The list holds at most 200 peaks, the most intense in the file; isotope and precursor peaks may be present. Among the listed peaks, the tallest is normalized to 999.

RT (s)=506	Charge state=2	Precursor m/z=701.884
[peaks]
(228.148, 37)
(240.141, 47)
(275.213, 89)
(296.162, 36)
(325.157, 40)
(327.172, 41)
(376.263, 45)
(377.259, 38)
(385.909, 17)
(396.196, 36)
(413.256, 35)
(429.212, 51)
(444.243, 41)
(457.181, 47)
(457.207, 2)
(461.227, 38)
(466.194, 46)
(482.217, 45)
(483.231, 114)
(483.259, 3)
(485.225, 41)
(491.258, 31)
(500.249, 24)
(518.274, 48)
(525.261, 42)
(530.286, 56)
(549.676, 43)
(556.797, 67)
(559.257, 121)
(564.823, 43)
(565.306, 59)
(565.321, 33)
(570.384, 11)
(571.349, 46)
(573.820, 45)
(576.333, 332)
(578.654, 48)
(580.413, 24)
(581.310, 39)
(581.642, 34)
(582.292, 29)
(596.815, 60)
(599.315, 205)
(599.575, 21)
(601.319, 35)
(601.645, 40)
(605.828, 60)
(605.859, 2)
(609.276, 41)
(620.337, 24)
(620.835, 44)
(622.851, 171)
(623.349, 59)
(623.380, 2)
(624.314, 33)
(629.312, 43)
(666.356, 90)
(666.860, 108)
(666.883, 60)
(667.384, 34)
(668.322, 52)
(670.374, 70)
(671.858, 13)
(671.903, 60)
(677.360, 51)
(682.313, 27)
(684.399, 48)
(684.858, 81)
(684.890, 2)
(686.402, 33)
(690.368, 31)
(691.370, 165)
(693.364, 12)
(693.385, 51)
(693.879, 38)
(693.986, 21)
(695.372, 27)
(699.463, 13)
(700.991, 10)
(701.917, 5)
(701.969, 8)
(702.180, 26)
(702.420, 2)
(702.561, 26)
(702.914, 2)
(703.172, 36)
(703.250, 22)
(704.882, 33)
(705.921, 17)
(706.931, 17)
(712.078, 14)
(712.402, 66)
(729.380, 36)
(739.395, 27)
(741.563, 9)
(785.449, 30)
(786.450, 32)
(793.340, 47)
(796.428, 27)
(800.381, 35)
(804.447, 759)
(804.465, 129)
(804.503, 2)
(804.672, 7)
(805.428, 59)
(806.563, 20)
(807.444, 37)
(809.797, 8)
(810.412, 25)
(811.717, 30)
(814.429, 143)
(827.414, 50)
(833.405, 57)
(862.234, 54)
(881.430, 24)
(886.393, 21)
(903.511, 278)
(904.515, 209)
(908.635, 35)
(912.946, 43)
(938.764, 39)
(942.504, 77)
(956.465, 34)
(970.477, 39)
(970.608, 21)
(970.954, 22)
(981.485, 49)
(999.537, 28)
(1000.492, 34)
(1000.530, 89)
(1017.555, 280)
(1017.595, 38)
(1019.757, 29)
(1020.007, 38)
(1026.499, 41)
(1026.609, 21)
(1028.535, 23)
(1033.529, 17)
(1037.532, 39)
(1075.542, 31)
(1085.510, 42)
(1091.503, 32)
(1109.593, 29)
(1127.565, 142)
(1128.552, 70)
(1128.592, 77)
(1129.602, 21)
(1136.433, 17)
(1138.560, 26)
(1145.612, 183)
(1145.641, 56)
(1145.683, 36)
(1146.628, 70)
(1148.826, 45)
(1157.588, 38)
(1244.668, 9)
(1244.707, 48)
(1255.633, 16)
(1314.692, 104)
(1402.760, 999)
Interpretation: ASVQNVLDEATKK
Conf.: confident
Lower-ranked matches: -
Chemical formula: C59H103N17O22 | Matched intensity: 51% | Backbone bonds with an ion: 11 of 12 | Order taken from the database: none
Marked peaks: y2+ at 275.213 | y3+ at 376.263 | int. SVQN at 429.212 | b5+ at 500.249 | y5+ at 576.333 | b6-H2O+ at 581.310 | b6-NH3+ at 582.292 | b6+ at 599.315 | y11++ at 622.851 | y11++ 13C at 623.349 | y12++ at 666.356 | y12++ 13C at 666.860 | a7+ at 684.399 | y6+ at 691.370 | prec-NH3++ at 693.364 | b7-NH3+ at 695.372 | b7+ at 712.402 | y7-H2O+ at 786.450 | y7+ at 804.447 | b8-NH3+ at 810.412 | b8+ at 827.414 | y8+ at 903.511 | y8+ 13C at 904.515 | b9+ at 956.465 | y9-H2O+ at 999.537 | y9-NH3+ at 1000.530 | y9+ at 1017.555 | b11+ at 1128.552 | y10-NH3+ at 1128.592 | y10-NH3+ 13C at 1129.602 | y10+ at 1145.612 | y11+ at 1244.707 | y12-NH3+ at 1314.692 | prec+ at 1402.760

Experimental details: Protein cleavage by trypsin.